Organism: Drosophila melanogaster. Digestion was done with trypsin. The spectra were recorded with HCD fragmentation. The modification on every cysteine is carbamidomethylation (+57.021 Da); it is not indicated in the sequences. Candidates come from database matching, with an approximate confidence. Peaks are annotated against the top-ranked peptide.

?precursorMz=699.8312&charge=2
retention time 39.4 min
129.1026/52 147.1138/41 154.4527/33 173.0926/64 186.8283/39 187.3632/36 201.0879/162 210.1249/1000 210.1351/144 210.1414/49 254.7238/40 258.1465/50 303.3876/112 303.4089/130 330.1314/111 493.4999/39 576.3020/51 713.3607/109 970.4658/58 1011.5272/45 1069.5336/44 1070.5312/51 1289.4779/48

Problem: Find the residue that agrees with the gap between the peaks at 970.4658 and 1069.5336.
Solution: Gap 99.0678: valine (V), residue mass 99.0684.

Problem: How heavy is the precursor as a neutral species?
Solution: That works out to 1397.648 Da: (m/z − 1.00728) × 2.

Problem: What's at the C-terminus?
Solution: The residue is lysine (K).

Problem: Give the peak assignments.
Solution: y1-H2O (129.1026), y1 (147.1138), a2 (173.0926), b2 (201.0879), y2-H2O (258.1465), b3 (330.1314), y5 (576.3020), y6 (713.3607), y8 (970.4658), y9 (1069.5336), y9 M+1 (1070.5312)

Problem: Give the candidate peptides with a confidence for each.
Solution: AEEVEQHNSVEK
Confidence: confident, 99%